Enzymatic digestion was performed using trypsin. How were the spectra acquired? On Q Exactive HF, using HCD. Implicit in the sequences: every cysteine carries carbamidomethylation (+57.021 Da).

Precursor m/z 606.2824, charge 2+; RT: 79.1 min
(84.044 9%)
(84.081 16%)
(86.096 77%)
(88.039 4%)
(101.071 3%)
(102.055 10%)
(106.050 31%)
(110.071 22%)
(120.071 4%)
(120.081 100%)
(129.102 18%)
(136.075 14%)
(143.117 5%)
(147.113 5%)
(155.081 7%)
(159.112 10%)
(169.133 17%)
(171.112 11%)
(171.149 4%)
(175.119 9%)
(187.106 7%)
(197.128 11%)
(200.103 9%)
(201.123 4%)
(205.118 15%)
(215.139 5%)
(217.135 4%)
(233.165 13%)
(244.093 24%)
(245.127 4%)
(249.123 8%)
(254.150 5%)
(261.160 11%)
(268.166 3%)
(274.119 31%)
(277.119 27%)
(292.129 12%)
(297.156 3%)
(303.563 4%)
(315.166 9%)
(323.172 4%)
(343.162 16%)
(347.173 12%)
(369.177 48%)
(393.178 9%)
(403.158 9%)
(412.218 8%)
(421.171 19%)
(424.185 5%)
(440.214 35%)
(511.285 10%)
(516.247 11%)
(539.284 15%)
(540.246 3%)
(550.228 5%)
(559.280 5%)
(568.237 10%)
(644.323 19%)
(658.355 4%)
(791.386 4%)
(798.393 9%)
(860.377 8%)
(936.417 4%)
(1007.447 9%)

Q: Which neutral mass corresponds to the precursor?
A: First m/z − 1.00728, then × 2: 1210.550 Da.

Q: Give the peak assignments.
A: y1 +S 106.050 | y2 +V 205.118 | y7 644.323 | y8 +F 791.386 | b3 +GSF 292.129 | b4 +E 421.171 | b5 +F 568.237 | b9 936.417 | b10 +A 1007.447 | y1-H2O 88.039 | y2-H2O 187.106 | b3-H2O 274.119 | b4-H2O 403.158 | b5-H2O 550.228 | a4 393.178 | a5 540.246 | int. GDA 244.093 | int. PVG 254.150 | int. VGDA 343.162 | int. PVGD 369.177 | int. FEF 424.185 | int. PVGDA 440.214 | int. PVGDAV 539.284 | E-H2O immonium 84.044 | E immonium 102.055 | F immonium 120.081

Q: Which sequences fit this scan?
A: GSFEFPVGDAVS 0.99

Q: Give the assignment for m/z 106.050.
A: The ion at m/z 106.050 is y1, corresponding to the last residue (S), charge 1+.

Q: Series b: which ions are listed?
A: b3, b4, b5, b9 and b10.

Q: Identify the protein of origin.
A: Complement C4-A (C4A, P0C0L4), residues 917 to 928; it is shared, with other genes numbering 1.

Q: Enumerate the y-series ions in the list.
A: y1, y2, y7 and y8.